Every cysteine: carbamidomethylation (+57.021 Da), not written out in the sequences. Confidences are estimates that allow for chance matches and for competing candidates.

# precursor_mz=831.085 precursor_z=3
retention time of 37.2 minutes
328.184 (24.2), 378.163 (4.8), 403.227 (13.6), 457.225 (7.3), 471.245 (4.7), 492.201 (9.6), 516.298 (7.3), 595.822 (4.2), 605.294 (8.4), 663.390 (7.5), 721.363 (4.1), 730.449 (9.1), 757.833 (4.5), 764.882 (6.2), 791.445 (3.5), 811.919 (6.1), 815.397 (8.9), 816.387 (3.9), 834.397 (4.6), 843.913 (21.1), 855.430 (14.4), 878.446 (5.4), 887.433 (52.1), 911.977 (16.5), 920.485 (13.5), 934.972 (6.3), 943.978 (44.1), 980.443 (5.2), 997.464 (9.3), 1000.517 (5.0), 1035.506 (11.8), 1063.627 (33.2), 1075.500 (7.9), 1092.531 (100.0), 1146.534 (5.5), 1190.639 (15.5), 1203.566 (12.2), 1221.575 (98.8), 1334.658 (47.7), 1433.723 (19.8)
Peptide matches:
  TEFNILSGTSM[+15.9949]ACPHVSGAAALLK - 0.90
Modifications: oxidation on M11
Elemental formula: C107H175N29O35S2
Monoisotopic mass: 2490.2247 Da
Bond coverage: 10 of 23
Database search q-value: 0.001
From protein: Subtilisin-like protease SBT1.6 (SBT1.6, O49607)
Protein's organism: Arabidopsis thaliana
Observed mass: 2490.233 Da
Stretches of unproven order: T1-F3, M11-C13, P14-V16, S17-K24
Fragment matches: 378.163 -> b3; 492.201 -> b4; 605.294 -> b5; 721.363 -> y14(2+); 730.449 -> y8; 764.882 -> y15(2+); 811.919 -> y17-64(2+); 815.397 -> y16(2+); 843.913 -> y17(2+); 855.430 -> y18-64(2+); 878.446 -> y18-18(2+); 887.433 -> y18(2+); 911.977 -> y19-64(2+); 934.972 -> y19-18(2+); 943.978 -> y19(2+); 980.443 -> b19-17(2+); 1000.517 -> y20(2+); 1063.627 -> y11

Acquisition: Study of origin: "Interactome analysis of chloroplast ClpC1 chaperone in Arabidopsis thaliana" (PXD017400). Sample: Arabidopsis thaliana. The sample: material: rosette leaf, StrepTactin affinity eluate. Enzymatic digestion was performed using trypsin. Source instrument: Q Exactive.